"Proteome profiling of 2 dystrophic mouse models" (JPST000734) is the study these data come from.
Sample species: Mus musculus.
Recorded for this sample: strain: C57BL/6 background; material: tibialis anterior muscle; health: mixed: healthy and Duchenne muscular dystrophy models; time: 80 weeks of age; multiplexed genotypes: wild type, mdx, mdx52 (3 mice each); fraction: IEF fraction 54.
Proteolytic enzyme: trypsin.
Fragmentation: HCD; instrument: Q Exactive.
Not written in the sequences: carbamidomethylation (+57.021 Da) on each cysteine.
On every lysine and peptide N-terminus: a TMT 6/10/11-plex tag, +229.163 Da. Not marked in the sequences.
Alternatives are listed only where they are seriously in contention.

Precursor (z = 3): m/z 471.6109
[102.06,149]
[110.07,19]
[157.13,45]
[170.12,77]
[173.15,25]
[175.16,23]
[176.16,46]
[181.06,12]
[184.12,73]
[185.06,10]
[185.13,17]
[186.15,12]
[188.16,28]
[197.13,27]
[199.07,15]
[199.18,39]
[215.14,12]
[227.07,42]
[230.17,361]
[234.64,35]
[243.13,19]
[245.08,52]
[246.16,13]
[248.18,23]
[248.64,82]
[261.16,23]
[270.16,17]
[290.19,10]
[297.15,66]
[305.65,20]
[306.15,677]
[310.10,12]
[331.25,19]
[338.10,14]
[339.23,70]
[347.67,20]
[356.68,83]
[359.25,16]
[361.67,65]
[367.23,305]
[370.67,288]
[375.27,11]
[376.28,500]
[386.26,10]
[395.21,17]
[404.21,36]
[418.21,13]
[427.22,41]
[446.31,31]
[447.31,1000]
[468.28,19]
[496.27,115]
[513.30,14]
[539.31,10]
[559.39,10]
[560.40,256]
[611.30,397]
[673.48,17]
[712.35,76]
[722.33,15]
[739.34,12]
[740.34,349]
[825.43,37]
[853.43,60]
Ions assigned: 376.28 [y1+]; 447.31 [y2+]; 560.40 [y3+]; 673.48 [y4+]; 367.23 [b1+]; 184.12 [b1++]; 496.27 [b2+]; 248.64 [b2++]; 611.30 [b3+]; 306.15 [b3++]; 740.34 [b4+]; 370.67 [b4++]; 853.43 [b5+]; 427.22 [b5++]; 359.25 [y1-NH3+]; 297.15 [b3-H2O++]; 722.33 [b4-H2O+]; 361.67 [b4-H2O++]; 418.21 [b5-H2O++]; 339.23 [a1+]; 468.28 [a2+]; 712.35 [a4+]; 825.43 [a5+]; 157.13 [internal-LA-CO]; 185.13 [internal-LA]; 215.14 [internal-EL-CO]; 227.07 [internal-ED-H2O]; 243.13 [internal-EL]; 245.08 [internal-ED]; 102.06 [imm E]; 110.07 [imm H]; 230.17 [intact tag]
Peptide: HEDELLAK [0.99]
Mods: only the fixed ones
Calculated monoisotopic mass: 1411.8077 Da
Backbone bonds with an ion: 7 of 7
From protein: Myosin-9 (Myh9, Q8VDD5)
Organism: Mus musculus
Measured neutral mass: 1411.811 Da
Residues whose order the peaks leave open: none